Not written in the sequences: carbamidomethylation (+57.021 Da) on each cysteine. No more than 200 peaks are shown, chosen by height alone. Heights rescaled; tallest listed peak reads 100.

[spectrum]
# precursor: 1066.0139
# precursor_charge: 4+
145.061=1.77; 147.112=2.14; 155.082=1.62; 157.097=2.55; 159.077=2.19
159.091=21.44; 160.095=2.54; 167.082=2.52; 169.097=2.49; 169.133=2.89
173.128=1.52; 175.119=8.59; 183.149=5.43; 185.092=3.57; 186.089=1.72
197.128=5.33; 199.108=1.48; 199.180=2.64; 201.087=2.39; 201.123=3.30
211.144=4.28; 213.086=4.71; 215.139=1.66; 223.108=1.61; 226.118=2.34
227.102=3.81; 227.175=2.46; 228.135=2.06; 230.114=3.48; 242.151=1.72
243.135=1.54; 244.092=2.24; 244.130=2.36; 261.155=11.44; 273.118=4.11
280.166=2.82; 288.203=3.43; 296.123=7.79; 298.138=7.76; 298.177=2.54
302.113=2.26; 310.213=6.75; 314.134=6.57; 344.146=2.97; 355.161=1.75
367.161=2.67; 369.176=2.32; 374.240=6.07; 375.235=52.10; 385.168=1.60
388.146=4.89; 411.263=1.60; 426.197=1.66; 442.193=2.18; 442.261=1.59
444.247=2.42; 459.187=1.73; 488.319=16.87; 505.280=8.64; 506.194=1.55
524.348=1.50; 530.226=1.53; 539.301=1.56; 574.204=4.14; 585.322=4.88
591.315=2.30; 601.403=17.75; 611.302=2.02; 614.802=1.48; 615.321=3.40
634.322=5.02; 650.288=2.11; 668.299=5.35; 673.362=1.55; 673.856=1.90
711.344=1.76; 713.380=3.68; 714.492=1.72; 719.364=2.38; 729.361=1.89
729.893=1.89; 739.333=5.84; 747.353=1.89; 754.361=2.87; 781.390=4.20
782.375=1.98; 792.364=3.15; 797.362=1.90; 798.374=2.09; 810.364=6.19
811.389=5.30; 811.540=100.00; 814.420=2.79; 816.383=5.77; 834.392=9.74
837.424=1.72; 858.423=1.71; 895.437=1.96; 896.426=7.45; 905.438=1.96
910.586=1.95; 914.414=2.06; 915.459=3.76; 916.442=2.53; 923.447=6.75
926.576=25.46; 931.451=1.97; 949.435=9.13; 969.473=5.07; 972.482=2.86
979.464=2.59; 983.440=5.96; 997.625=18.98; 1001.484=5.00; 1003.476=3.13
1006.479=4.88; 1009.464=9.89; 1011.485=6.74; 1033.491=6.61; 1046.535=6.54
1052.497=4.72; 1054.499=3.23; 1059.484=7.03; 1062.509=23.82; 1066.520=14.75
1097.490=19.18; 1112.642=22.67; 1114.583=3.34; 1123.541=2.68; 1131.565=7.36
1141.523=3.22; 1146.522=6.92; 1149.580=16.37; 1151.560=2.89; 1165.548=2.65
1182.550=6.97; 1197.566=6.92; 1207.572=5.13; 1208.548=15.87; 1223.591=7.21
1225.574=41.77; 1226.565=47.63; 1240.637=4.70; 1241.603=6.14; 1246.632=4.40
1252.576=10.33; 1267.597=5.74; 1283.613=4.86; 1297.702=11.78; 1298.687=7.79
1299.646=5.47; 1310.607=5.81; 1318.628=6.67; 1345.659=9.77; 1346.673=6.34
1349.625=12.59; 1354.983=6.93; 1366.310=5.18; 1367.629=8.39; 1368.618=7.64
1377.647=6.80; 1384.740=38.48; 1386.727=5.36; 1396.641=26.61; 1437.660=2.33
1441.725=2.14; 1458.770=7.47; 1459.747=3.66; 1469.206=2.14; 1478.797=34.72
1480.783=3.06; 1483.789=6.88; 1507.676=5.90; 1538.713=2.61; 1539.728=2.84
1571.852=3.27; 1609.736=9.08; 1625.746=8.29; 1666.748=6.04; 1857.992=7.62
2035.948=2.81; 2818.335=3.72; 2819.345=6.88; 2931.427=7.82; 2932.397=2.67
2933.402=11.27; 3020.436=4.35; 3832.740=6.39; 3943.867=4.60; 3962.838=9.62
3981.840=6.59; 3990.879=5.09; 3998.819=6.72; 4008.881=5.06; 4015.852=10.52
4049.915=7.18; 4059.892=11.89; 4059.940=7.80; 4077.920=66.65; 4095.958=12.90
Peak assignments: 175.12 y1 +R, 288.20 y2 +L, 375.24 y3 +S, 488.32 y4 +I, 601.40 y5 +L, 714.49 y6 +I, 811.54 y7 +P, 926.58 y8 +D, 1112.64 y10 +DA, 1297.70 y12 +GQ, 1384.74 y13 +S, 1149.58 y21 2+, 444.25 b4, 591.32 b5 +F, 719.36 b6 +Q, 834.39 b7 +D, 949.44 b8 +D, 1062.51 b9 +L, 1225.57 b10 +Y, 1437.66 b12 +PD, 1538.71 b13 +T, 1609.74 b14 +A, 1666.75 b15 +G, 199.11 b2-NH3, 314.13 b3-NH3, 816.38 b7-H2O, 1207.57 b10-H2O, 1208.55 b10-NH3, 1009.46 b19-NH3 2+, 1165.55 b22-H2O 2+, 1197.57 a10, 145.06 internal SG, 155.08 internal GP, 173.13 internal IS-CO, 183.15 internal PI-CO, 185.09 internal PD-CO, 186.09 internal GQ, 199.18 internal IL-CO, 201.09 internal EA, 201.12 internal IS, 211.14 internal PI, 213.09 internal PD, 215.14 internal LE-CO, 226.12 internal AGP, 227.10 internal PE, 227.18 internal IL, 230.11 internal TAG, 243.14 internal LE, 244.09 internal QD, 244.13 internal VSG, 261.16 internal LF, 273.12 internal SGQ, 298.14 internal PEA, 302.11 internal DW, 344.15 internal DDL, 355.16 internal AGPE, 369.18 internal PEAA, 385.17 internal PDTA, 388.15 internal SGQD, 442.19 internal PDTAG, 506.19 internal FQDD, 524.35 internal PILIS, 530.23 internal EDWV, 611.30 internal PEAALE, 159.09 W immonium, 160.10 W immonium isotope, 1226.57 b10 isotope, 1298.69 y12 isotope, 1539.73 b13 isotope
Assignment: KSDLFQDDLYPDTAGPEAALEAEDWVSGQDADPILISLR, 90%
Molecular formula: C188H286N46O67; Intensity explained: 46%; Bond coverage: 23 of 38; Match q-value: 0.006; Protein's organism: Cricetulus griseus; Measured neutral mass: 4260.026 Da; Order taken from the database: K1-L4, P11-D12, P16-A18, A19-V26, G28-Q29, D30-A31

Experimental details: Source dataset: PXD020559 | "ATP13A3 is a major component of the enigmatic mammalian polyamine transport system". Sample origin: Cricetulus griseus. The study asks why mutant Chinese hamster ovary cells (CHO-MG) take up less polyamine and resist the polyamine synthesis inhibitor MGBG. Label-free membrane proteomics compared four biological replicates each of wild-type CHO and CHO-MG cells, alongside genome sequencing and knockdown or complementation of ATP13A3. Sample details: strain: CHO cells; material: cells; extract: membrane fraction. Proteolysis was carried out with trypsin. These spectra were measured on Q Exactive HF. Fragment peaks have been charge-reduced to 1+ wherever their charge could be determined.